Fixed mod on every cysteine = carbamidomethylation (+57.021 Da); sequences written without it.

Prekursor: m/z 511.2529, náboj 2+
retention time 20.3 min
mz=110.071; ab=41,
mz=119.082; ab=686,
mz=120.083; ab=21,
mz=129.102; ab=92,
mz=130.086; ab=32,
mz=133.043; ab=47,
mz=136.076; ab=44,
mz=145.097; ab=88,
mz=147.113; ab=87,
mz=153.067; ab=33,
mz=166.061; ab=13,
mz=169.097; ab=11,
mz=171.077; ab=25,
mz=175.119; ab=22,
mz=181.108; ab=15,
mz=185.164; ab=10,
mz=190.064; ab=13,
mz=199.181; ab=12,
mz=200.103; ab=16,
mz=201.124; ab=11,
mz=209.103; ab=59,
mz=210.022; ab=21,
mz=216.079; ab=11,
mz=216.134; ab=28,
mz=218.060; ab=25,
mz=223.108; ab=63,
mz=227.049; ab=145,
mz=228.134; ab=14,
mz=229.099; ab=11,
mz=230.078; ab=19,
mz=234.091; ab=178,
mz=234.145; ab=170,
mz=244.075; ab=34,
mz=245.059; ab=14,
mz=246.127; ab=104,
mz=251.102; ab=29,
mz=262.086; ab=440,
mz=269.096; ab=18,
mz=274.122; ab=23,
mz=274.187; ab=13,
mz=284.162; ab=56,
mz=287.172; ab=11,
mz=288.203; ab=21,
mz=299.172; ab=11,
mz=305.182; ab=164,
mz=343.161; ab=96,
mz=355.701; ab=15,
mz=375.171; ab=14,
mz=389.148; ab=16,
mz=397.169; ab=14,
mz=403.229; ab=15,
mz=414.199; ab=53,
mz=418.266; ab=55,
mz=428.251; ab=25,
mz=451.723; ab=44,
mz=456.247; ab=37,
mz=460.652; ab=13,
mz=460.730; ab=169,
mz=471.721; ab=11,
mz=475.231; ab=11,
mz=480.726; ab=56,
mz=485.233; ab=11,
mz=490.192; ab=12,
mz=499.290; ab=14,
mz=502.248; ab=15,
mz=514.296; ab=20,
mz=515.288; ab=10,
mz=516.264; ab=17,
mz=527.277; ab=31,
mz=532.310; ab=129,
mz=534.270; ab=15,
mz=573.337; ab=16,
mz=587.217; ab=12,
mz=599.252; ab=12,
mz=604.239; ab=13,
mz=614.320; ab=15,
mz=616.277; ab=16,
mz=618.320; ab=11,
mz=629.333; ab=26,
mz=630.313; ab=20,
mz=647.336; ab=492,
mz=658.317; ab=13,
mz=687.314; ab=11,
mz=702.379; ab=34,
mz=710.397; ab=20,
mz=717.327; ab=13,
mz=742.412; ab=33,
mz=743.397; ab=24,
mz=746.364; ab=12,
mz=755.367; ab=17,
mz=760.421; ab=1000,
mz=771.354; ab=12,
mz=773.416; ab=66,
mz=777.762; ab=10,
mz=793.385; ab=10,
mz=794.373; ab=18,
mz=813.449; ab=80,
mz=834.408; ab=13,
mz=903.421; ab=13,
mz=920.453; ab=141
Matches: {"TCLDNLASK": "99%"}
Modifications: only the fixed ones
Monoisotopic mass: 1020.4910 Da
Error: +0.2 ppm
Intensity explained: 64%
Backbone bonds with an ion: 8 of 8
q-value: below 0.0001
Source protein: Ras GTPase-activating-like protein IQGAP1 (Iqgap1, Q9JKF1)
Location: 1533-1541
Organism: Mus musculus
Peak identities:
mz,ion
129.102,y1-H2O
130.086,y1-NH3
133.043,C(cam) immonium
147.113,y1
201.124,y4-NH3++
216.134,y2-H2O
228.134,NL internal
230.078,DN internal
234.091,a2
234.145,y2
244.075,b2-H2O
246.127,CL-CO internal
262.086,b2
274.122,CL internal
287.172,y3-H2O
299.172,NLA internal
305.182,y3
343.161,LDN internal
375.171,b3
389.148,CLD internal
414.199,DNLA internal
418.266,y4
451.723,y8-H2O++
456.247,LDNL internal
460.730,y8++
490.192,b4
502.248,precursor-H2O++
514.296,y5-H2O
515.288,y5-NH3
532.310,y5
587.217,b5-NH3
604.239,b5
630.313,y6-NH3
647.336,y6
717.327,b6
742.412,y7-H2O
743.397,y7-NH3
760.421,y7
903.421,y8-NH3
920.453,y8

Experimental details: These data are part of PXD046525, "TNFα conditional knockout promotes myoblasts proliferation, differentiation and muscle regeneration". The origin of the sample is Mus musculus. Experimental condition: material: primary myoblasts; genotype: floxed control (Tnf flox); time: 2 days differentiation; extract: nuclear protein fraction. The digesting enzyme was trypsin. Setup: Orbitrap Exploris 480, HCD.